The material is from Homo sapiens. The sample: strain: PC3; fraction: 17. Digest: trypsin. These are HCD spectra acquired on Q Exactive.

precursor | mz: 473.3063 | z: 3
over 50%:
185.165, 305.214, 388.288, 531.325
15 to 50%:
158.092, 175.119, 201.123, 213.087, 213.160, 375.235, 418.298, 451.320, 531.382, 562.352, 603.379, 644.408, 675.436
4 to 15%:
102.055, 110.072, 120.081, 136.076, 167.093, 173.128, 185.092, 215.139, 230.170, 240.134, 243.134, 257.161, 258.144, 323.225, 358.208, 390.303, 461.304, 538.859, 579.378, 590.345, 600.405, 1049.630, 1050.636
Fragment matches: 175.119 (y1+ +R) | 375.235 (y3+ +TV) | 531.325 (y5+ +GV) | 644.408 (y6+ +L) | 538.859 (y7++ +K(+304.21)) | 603.379 (y8++ +E) | 213.160 (b2+ +VL) | 158.092 (y1-NH3+) | 257.161 (y2-NH3+) | 358.208 (y3-NH3+) | 185.165 (a2+) | 173.128 (internal VT-CO) | 201.123 (internal VT) | 215.139 (internal LE-CO) | 240.134 (internal GVT-H2O) | 243.134 (internal LE) | 258.144 (internal GVT) | 562.352 (internal EK(+304.21)) | 675.436 (internal LEK(+304.21)) | 102.055 (imm. E) | 305.214 (cleaved tag)
Top hit: VLEK(+304.21)LGVTVR [99%]
PTMs: a TMTpro tag on K4
Theoretical neutral mass: 1416.8989 Da
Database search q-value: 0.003
Species: Homo sapiens
Stretches of unproven order: V1-L2, G6-V7, T8-V9